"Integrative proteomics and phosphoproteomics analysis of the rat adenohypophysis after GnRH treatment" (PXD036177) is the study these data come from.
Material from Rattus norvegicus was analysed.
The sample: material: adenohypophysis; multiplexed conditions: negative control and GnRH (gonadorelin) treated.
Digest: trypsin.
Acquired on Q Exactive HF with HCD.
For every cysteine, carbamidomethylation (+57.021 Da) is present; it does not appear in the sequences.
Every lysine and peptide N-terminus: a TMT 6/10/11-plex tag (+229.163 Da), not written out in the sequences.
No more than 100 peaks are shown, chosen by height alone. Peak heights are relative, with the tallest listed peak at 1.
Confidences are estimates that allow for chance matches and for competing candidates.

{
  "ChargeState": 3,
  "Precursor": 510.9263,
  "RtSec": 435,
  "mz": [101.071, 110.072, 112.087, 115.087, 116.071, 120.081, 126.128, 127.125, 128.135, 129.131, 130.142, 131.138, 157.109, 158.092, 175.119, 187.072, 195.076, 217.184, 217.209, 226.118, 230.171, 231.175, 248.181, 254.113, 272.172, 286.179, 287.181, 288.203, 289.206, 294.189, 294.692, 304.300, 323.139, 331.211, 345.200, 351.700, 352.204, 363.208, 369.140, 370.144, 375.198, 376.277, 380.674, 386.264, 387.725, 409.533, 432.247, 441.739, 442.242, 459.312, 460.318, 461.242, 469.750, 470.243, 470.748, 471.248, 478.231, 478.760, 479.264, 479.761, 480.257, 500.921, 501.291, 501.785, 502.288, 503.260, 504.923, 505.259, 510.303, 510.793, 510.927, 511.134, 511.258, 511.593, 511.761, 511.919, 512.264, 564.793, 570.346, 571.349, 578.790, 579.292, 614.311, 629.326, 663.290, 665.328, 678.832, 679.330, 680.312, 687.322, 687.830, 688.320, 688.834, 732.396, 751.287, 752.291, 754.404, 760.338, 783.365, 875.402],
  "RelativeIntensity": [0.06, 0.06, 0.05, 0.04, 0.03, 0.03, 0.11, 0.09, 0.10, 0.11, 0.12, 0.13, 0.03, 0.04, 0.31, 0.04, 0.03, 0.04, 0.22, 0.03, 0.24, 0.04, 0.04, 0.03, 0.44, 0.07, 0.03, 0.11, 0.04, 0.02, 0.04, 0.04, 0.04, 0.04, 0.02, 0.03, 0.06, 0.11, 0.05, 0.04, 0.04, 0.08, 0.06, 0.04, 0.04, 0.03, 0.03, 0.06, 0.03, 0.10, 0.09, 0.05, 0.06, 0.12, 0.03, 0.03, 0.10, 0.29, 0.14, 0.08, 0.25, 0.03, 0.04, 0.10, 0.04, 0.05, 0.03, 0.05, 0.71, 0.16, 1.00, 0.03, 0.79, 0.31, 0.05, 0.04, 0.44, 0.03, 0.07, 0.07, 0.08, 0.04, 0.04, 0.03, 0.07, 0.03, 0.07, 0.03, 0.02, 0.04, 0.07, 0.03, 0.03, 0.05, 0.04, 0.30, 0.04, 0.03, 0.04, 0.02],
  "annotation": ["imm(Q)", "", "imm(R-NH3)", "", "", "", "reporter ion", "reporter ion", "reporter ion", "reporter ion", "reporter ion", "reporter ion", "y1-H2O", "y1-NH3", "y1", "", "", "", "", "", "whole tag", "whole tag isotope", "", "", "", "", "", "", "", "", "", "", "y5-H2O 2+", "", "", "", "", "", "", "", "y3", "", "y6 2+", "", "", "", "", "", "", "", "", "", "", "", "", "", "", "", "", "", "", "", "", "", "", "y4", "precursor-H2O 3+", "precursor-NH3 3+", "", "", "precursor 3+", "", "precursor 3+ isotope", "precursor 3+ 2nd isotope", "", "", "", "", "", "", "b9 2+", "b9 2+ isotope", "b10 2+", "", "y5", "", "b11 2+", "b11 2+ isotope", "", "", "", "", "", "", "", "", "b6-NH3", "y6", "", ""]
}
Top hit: RPSSGGPCQAER
Confidence: confident, 99%
Other candidates: n/a
Formula: C58[13C]4H104N21[15N]O21S
Theoretical neutral mass: 1529.7572 Da
Mass error: -0.1 ppm
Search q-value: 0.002
Protein: Neurexin-2 (Nrxn2, Q63374)
Organism: Rattus norvegicus